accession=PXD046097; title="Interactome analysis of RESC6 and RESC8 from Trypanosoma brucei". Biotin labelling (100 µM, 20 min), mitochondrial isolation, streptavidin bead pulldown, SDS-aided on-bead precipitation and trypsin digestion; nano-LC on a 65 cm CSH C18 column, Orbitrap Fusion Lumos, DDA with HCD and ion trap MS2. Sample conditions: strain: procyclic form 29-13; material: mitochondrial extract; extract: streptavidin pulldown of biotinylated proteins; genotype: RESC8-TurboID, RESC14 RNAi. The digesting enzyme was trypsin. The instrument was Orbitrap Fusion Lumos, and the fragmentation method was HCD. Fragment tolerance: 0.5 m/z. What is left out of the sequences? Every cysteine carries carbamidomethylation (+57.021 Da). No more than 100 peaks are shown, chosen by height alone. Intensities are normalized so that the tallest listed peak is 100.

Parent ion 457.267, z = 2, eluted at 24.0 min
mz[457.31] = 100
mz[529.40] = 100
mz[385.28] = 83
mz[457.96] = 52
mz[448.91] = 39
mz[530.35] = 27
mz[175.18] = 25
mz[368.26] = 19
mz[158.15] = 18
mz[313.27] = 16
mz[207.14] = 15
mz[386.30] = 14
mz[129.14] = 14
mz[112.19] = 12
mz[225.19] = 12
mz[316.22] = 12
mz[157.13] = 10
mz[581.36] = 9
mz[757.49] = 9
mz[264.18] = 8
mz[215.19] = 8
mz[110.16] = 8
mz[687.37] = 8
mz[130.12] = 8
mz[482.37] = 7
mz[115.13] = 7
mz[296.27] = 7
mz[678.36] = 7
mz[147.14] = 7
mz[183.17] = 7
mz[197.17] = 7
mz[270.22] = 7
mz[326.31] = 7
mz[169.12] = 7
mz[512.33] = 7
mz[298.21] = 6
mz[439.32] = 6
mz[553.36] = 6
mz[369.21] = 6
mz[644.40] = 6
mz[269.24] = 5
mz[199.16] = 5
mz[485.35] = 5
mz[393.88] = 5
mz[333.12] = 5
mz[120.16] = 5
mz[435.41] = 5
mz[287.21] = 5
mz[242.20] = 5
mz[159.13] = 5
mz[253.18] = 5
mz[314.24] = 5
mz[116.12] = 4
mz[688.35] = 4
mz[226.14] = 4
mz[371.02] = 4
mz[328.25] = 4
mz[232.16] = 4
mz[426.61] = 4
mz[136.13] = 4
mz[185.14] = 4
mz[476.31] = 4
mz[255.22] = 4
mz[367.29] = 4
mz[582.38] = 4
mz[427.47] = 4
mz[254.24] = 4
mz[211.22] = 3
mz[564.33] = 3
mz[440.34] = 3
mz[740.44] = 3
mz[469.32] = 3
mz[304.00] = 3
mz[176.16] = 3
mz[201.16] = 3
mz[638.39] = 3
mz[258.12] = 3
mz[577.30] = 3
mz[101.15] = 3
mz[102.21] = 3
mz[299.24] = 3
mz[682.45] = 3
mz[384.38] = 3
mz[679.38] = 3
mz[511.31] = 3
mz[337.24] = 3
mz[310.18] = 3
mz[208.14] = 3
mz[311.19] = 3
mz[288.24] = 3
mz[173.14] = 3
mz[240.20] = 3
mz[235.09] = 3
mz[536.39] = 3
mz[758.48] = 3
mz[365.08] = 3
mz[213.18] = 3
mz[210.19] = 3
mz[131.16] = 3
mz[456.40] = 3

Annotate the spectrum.
529.40 y5, 385.28 b3, 530.35 y5 iso1, 175.18 y1, 368.26 b3-NH3, 158.15 y1-NH3, 386.30 b3 iso1, 129.14 a1, 316.22 y3-NH3, 157.13 y1-H2O, 581.36 b5, 757.49 y7, 215.19 y2-NH3, 482.37 b4, 270.22 b2, 512.33 y5-NH3, 369.21 b3-NH3 iso1, 644.40 y6, 242.20 a2, 253.18 b2-NH3, 232.16 y2, 367.29 b3-H2O, 582.38 b5 iso1, 564.33 b5-NH3, 740.44 y7-NH3, 682.45 b6, 511.31 y5-H2O, 758.48 y7 iso1

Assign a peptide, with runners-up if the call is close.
{"RLDPVTGR": "99%"}